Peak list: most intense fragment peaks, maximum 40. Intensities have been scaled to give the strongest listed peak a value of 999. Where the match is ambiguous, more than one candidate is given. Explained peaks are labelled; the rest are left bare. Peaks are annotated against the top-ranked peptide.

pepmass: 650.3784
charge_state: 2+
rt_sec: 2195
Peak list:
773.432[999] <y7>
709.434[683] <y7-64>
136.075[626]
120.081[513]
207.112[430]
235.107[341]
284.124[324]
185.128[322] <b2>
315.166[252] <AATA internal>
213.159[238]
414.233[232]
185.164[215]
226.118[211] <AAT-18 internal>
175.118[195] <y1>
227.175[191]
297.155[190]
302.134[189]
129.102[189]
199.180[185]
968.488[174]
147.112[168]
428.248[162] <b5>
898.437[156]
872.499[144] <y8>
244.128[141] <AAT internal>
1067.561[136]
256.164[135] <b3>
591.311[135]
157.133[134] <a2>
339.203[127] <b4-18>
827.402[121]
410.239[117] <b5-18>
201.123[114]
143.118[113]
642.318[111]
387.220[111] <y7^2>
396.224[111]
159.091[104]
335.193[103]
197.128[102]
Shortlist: {"IAATAVPALVM(+15.99)AR": "80%", "other": "20%"}
Precursor neutral mass: 1298.742 Da

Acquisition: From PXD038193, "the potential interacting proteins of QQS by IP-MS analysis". Sampled organism(s): Arabidopsis thaliana. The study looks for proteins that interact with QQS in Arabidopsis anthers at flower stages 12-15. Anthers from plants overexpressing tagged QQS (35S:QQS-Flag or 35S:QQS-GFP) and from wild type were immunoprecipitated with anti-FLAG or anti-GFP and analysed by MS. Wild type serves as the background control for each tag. Sample conditions: material: anthers; time: flower stage 12-15; genotype: QQS overexpression (35S:QQS-GFP); extract: anti-GFP immunoprecipitation. Proteolysis was carried out with trypsin. Instrument: LTQ; fragmentation: HCD.